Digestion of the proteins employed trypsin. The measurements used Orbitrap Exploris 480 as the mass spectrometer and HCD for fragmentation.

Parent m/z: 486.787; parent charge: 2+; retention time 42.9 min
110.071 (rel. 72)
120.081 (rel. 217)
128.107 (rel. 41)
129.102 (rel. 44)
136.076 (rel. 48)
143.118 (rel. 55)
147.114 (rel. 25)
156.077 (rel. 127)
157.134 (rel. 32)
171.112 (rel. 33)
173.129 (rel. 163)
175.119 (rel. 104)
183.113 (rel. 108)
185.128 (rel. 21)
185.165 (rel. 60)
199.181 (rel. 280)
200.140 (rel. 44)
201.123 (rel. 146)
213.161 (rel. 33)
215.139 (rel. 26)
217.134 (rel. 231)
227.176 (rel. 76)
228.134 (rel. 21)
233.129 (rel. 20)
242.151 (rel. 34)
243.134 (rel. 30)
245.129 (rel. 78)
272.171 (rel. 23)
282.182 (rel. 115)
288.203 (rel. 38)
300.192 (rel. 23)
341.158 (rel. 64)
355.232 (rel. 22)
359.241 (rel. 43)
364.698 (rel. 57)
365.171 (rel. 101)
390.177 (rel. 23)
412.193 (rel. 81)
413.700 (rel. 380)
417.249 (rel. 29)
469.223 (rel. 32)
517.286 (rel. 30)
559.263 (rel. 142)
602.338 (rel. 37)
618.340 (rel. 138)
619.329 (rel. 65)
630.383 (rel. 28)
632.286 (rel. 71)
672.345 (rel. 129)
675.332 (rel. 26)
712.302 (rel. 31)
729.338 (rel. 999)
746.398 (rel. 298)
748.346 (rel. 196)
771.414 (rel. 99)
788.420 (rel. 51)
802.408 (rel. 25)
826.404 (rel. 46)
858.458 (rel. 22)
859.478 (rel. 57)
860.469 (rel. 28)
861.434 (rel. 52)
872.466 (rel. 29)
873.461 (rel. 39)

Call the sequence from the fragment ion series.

With m/z 486.787 and charge 2+, the precursor has a neutral mass of 971.559 Da.

The y-ion series, read from the C-terminus, with a start of 19.018 (water plus a proton):
y1 175.119: +156.101 = R
y2 288.203: +113.084 = L/I
y3 359.241: +71.038 = A
y5 618.340: +259.099 = perhaps C(+57.02) + V, or M + Q (order unknown)
y6 746.398: +128.058 = Q
y7 859.478: +113.080 = L/I
The gap from the last y ion to the whole peptide (MH+) is 113.09, which corresponds to L/I

b ions in order from the N-terminus, measured from a proton (1.007):
b2 227.176: +226.169 = a mass that would fit L/I + L/I
b3 355.232: +128.056 = Q

Sequence with mass gaps: LLQ<259.099>ALR. Any L could be I.

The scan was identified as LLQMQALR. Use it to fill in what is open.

- MQ: calculated 259.099, observed 259.099
Peptide mass: 971.559 Da (calculated).

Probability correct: 0.99
Explained peaks:
y1: 175.12
a2: 199.18
b2: 227.18
y2: 288.20
b3: 355.23
y3: 359.24
y5: 618.34
y6: 746.40
y7: 859.48